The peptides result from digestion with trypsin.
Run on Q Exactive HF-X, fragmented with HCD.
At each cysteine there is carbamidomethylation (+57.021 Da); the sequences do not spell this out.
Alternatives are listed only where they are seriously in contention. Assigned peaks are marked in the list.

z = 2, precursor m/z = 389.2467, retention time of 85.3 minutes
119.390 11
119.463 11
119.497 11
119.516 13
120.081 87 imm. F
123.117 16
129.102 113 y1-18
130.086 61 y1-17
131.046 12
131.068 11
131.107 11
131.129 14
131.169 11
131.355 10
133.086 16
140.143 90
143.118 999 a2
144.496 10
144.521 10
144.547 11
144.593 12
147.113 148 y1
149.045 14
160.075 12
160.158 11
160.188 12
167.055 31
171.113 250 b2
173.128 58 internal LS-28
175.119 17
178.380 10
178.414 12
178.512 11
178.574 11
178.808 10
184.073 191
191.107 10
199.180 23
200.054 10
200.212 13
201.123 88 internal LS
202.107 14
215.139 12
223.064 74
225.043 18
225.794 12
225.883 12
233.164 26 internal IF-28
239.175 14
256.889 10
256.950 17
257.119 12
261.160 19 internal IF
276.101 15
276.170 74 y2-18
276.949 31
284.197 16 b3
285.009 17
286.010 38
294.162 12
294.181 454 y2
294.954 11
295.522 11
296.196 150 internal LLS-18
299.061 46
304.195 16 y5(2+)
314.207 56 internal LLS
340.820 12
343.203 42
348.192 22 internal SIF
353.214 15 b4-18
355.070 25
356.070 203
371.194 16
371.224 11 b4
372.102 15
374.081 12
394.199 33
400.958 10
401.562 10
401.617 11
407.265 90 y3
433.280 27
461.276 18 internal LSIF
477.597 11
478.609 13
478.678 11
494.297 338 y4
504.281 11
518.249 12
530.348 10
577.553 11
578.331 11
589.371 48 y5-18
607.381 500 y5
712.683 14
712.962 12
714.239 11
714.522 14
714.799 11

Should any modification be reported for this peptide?
No, none to report.

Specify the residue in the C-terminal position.
The residue is lysine (K).

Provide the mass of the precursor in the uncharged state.
Result 776.479 Da; calc: (m/z − 1.00728) × 2.

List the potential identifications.
GLLSIFK
ID confidence: probable
Not ruled out: none found

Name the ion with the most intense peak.
The signal at m/z 143.118 corresponds to a2, namely the first 2 residues (GL), charge 1+, minus CO.

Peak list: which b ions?
b2, b3 and b4.

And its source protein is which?
Peptidyl-prolyl cis-trans isomerase (A0A0F7SQI1), residues 2 to 8.

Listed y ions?
y1, y2, y3, y4 and y5.